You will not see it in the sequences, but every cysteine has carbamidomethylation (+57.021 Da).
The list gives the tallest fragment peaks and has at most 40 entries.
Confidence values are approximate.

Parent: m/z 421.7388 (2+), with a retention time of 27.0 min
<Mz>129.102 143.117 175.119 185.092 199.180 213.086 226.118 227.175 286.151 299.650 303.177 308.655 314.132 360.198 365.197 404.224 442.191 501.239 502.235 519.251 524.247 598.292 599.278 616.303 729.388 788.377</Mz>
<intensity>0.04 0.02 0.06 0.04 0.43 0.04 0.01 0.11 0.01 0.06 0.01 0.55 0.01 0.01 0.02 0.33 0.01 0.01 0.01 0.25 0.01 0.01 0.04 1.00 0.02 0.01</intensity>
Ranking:
  ILPDTQR, very strong, 99%
Calculated mass: 841.4658 Da
Cleavages seen: 6 of 6
Protein's organism: Homo sapiens
Residues the ladder does not order: none
Interpreted peaks:
- y1, 175.119
- y2, 303.177
- y3, 404.224
- y4, 519.251
- y5, 616.303
- y5++, 308.655
- y6, 729.388
- y6++, 365.197
- b2, 227.175
- y2-NH3, 286.151
- y4-H2O, 501.239
- y5-H2O, 598.292
- y5-NH3, 599.278
- y5-H2O++, 299.650
- a2, 199.180
- internal PD-CO, 185.092
- internal PD, 213.086
- internal PDT, 314.132
- internal PDTQ, 442.191

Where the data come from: Sample origin: Homo sapiens. Protein digestion was performed with trypsin. Precursor fragmentation: HCD.